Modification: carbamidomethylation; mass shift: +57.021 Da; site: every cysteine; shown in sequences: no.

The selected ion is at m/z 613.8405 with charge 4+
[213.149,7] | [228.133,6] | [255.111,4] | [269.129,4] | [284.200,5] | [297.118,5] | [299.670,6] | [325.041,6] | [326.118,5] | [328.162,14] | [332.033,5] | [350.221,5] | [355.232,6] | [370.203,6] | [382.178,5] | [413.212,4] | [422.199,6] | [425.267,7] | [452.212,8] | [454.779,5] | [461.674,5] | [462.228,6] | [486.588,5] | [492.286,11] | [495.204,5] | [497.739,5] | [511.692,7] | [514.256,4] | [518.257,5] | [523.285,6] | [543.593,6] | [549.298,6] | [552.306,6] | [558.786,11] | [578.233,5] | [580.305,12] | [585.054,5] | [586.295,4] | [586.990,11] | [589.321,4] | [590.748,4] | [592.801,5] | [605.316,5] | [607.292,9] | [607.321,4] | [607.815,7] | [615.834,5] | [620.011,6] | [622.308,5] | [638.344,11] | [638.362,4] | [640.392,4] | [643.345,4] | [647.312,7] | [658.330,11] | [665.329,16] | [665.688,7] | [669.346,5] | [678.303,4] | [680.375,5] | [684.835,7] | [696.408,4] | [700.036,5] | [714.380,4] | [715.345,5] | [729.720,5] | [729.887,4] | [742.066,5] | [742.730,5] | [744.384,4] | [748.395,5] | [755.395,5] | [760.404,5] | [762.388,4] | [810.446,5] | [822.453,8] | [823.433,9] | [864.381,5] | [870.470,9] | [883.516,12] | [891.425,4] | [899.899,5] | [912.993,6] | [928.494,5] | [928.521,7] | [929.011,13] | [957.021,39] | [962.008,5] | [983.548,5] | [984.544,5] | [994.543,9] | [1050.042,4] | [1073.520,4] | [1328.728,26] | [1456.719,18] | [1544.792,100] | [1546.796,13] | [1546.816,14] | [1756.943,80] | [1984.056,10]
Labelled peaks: [(228.133, "AGV internal"), (284.200, "b3"), (328.162, "AANA internal"), (350.221, "VIH internal"), (355.232, "b4"), (486.588, "y12³⁺"), (523.285, "b6-NH3"), (558.786, "y9²⁺"), (580.305, "b7-NH3"), (638.344, "y17³⁺"), (696.408, "b8"), (700.036, "y19³⁺"), (870.470, "y15-NH3²⁺"), (928.521, "y16²⁺"), (957.021, "y17²⁺"), (983.548, "y18-H2O²⁺"), (1328.728, "y11"), (1544.792, "y13"), (1756.943, "y15"), (1984.056, "y18")]
Potential peptides: {"VIAANAGVLVSEVIHVHERPEGR": 0.90}
Mods: none
Elemental formula: C107H178N34O32
Calculated mass: 2451.3346 Da
Precursor mass error: -0.7 ppm
Bonds covered: 10 of 22
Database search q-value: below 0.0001
Protein match: Diaminopimelate decarboxylase (lysA, A0A0H3C9G7)
Position in protein: 281-303
Organism: Caulobacter vibrioides
Order not fixed by the main ion series: V1-A3, L9-V10, V13-I14, H15-R23

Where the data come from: Sample organism: Caulobacter vibrioides NA1000. Sample conditions: strain: NA1000; material: whole cells. The protease used was trypsin. Acquisition was done on timsTOF Pro.